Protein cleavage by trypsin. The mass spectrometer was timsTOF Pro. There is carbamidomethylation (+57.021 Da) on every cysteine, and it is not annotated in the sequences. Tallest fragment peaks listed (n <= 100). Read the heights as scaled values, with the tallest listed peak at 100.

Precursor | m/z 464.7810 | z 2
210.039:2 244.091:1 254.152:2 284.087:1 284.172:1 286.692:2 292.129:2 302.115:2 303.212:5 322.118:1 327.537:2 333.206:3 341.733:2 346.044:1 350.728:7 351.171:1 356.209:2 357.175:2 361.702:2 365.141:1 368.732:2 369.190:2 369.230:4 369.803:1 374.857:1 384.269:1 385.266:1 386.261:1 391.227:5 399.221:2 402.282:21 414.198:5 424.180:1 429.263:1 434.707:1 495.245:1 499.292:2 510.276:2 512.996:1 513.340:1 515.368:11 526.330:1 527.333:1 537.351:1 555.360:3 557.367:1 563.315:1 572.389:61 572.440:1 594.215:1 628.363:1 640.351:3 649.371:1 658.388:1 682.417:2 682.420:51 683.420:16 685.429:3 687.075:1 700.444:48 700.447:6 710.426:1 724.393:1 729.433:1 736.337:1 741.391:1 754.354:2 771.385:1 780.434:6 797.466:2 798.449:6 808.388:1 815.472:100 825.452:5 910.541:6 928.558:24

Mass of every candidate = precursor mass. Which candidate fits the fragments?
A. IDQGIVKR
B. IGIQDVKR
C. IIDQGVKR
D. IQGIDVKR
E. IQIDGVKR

Which one? A, IDQGIVKR. Number of matched b and y ions: 10 for A, 3 for B, 3 for C, 3 for D and 3 for E.

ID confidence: 99%
Fragment assignments: y_2 at 303.21 | y_3 at 402.28 | y_4 at 515.37 | y_5 at 572.39 | y_5++ at 286.69 | y_6 at 700.45 | y_6++ at 350.73 | y_7 at 815.47 | b_3 at 357.18 | b_4 at 414.20 | y_3-H2O at 384.27 | y_5-NH3 at 555.36 | y_6-NH3 at 683.42 | y_7-H2O at 797.47 | y_7-NH3 at 798.45 | precursor at 928.56 | int(DQ) at 244.09